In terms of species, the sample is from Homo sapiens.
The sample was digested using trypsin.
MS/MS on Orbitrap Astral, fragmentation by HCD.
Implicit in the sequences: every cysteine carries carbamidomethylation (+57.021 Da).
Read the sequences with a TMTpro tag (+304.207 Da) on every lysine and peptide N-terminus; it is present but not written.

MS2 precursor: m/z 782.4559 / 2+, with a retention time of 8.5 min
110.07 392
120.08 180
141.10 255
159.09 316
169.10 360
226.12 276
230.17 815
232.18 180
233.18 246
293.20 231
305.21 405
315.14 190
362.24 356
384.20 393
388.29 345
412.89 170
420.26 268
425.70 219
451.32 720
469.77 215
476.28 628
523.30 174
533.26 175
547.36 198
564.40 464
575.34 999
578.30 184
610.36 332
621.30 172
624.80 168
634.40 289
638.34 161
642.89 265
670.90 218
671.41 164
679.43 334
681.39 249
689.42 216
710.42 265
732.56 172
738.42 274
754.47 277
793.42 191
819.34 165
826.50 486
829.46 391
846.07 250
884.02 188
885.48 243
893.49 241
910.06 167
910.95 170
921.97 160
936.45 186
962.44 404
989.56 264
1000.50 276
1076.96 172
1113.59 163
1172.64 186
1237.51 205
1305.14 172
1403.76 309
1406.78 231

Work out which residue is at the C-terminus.
K, lysine.

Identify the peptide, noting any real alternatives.
GNVYFDLK
Estimated probability: 0.99

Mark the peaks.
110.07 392 n/a
120.08 180 F immonium
141.10 255 n/a
159.09 316 n/a
169.10 360 n/a
226.12 276 n/a
230.17 815 n/a
232.18 180 n/a
233.18 246 n/a
293.20 231 n/a
305.21 405 tag ion
315.14 190 n/a
362.24 356 b1
384.20 393 n/a
388.29 345 n/a
412.89 170 n/a
420.26 268 n/a
425.70 219 n/a
451.32 720 y1
469.77 215 n/a
476.28 628 b2
523.30 174 n/a
533.26 175 n/a
547.36 198 a3
564.40 464 y2
575.34 999 b3
578.30 184 n/a
610.36 332 n/a
621.30 172 n/a
624.80 168 n/a
634.40 289 n/a
638.34 161 n/a
642.89 265 n/a
670.90 218 n/a
671.41 164 n/a
679.43 334 y3
681.39 249 n/a
689.42 216 n/a
710.42 265 a4
732.56 172 n/a
738.42 274 b4
754.47 277 n/a
793.42 191 n/a
819.34 165 n/a
826.50 486 y4
829.46 391 n/a
846.07 250 n/a
884.02 188 n/a
885.48 243 b5
893.49 241 n/a
910.06 167 n/a
910.95 170 n/a
921.97 160 n/a
936.45 186 n/a
962.44 404 n/a
989.56 264 y5
1000.50 276 b6
1076.96 172 n/a
1113.59 163 b7
1172.64 186 n/a
1237.51 205 n/a
1305.14 172 n/a
1403.76 309 n/a
1406.78 231 n/a